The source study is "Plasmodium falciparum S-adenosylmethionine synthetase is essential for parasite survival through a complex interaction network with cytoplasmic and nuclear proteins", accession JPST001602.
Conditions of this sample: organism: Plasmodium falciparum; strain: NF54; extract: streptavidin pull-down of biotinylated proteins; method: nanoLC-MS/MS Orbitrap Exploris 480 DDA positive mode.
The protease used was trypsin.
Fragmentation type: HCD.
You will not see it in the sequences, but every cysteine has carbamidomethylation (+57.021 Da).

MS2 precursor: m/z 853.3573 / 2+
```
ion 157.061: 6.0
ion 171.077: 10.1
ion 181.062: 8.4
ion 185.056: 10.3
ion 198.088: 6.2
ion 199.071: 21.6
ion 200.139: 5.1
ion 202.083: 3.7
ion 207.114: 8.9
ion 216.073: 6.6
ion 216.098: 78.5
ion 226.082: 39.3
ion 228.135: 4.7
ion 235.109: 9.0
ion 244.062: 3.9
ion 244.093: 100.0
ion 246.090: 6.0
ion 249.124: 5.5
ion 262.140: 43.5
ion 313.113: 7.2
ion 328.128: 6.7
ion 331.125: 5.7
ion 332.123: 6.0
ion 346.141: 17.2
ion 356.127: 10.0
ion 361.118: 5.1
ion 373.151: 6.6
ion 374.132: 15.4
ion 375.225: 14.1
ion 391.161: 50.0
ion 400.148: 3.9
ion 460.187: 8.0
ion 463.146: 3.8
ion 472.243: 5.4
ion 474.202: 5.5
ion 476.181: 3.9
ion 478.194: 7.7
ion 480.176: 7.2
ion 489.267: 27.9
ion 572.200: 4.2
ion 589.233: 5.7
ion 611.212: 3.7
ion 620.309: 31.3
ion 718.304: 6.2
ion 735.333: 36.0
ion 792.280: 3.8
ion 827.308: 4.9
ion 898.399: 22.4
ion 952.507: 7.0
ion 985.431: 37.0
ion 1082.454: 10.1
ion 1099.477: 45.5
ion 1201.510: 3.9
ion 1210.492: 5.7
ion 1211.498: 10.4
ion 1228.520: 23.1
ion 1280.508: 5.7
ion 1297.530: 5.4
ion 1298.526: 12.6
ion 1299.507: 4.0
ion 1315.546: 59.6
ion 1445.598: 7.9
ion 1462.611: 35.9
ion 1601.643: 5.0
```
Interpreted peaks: 200.139 internal-NI-CO, 202.083 internal-NS, 207.114 internal-FS-CO, 216.098 a2, 226.082 b2-H2O, 228.135 internal-NI, 235.109 internal-FS, 244.093 b2, 246.090 internal-MN, 262.140 y2, 313.113 internal-SEN-H2O, 331.125 internal-SEN, 361.118 internal-DMN, 373.151 b3-H2O, 374.132 b3-NH3, 375.225 y3, 391.161 b3, 460.187 b4-H2O, 472.243 y4-NH3, 474.202 internal-DMNI, 478.194 b4, 480.176 internal-NSYD, 489.267 y4, 620.309 y5, 718.304 y6-NH3, 735.333 y6, 898.399 y7, 985.431 y8, 1082.454 y9-NH3, 1099.477 y9, 1211.498 y10-NH3, 1228.520 y10, 1297.530 y11-H2O, 1298.526 y11-NH3, 1315.546 y11, 1445.598 y12-NH3, 1462.611 y12
Peptide: NEFSENSYDMNIDK [99%]
Formula: C71H104N18O29S | Explained intensity: 81% | Bonds covered: 11 of 13 | Measured neutral mass: 1704.700 Da